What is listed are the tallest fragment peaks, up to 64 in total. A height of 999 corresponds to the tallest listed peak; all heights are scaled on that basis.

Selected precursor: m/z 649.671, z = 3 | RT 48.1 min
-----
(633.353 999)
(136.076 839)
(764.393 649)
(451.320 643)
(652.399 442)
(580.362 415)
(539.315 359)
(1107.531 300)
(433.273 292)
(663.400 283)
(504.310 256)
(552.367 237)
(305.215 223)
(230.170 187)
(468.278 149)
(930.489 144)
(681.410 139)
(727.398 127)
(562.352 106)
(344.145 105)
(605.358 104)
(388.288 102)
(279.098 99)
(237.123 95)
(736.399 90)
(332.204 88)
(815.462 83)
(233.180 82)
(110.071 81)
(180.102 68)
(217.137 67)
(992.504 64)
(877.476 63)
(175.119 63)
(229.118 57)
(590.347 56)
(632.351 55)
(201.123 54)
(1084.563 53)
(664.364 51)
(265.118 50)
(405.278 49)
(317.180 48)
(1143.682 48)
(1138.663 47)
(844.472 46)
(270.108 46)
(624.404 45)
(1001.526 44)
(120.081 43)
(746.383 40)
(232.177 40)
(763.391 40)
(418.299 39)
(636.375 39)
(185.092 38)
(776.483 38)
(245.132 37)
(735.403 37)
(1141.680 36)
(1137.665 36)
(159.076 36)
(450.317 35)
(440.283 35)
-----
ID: (tmtpro)-QAEMLDDLM(ox)EK(tmtpro), probability 99%
PTMs: a TMTpro tag on the N-terminus, oxidation on M9 and a TMTpro tag on K11; Elemental formula: C70[13C]14H141N15[15N]4O28S2; Matched intensity: 54%; Bond coverage: 10 of 10; From protein: Adenylate kinase 2, mitochondrial (AK2, P54819); Protein positions: 107-117; Order not shown by the fragments: none
Peak annotations:
b3	633.353
b4	764.393
y1	451.320
y2	580.362
b7	1107.531
b1	433.273
y3-CH4SO	663.400
b2	504.310
tag ion	305.215
y3	727.398
y2-H2O	562.352
internal LDD	344.145
a3	605.358
a4	736.399
internal ML-CO	217.137
b6	992.504
b5	877.476
internal LD	229.118
internal LD-CO	201.123
a1	405.278
b4-H2O	746.383
y4-CH4SO	776.483
internal ML	245.132

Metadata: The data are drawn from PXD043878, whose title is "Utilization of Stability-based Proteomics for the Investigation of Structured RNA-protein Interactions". In terms of species, the sample is from Homo sapiens. Enzyme: trypsin. Acquisition: HCD on Orbitrap Exploris 480.